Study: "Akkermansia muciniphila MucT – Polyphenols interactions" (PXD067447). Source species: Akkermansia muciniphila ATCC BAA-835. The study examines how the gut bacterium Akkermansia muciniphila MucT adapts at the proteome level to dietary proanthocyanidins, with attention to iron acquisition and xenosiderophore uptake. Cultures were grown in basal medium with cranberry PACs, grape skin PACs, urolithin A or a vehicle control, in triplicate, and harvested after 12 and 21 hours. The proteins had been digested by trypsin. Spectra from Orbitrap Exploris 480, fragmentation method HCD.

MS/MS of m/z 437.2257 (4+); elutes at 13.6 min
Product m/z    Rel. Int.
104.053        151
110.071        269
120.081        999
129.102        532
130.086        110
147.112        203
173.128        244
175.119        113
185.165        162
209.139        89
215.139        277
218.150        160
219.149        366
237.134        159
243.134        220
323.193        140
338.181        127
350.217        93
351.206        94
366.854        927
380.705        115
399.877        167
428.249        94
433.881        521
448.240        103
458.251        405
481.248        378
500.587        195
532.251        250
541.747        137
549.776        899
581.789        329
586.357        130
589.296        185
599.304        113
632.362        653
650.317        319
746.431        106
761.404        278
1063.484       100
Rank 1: FVTVHVTGGRTEDEAK
How sure: high
Modifications: none
Formula: C75H120N22O26
Calculated monoisotopic mass: 1744.8744 Da
Share of listed intensity explained: 40%
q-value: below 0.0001
Source protein: Arginine biosynthesis bifunctional protein ArgJ (argJ, B2UKZ7)
Order not shown by the fragments: F1-V2, T3-V4, T7-E14
Assigned peaks: 110.071 -> H immonium, 120.081 -> F immonium, 129.102 -> y1-H2O, 130.086 -> y1-NH3, 147.112 -> y1, 218.150 -> y2, 219.149 -> a2, 338.181 -> internal TVH, 433.881 -> y12³⁺, 500.587 -> y14³⁺, 532.251 -> y10²⁺, 581.789 -> y11²⁺, 650.317 -> y12²⁺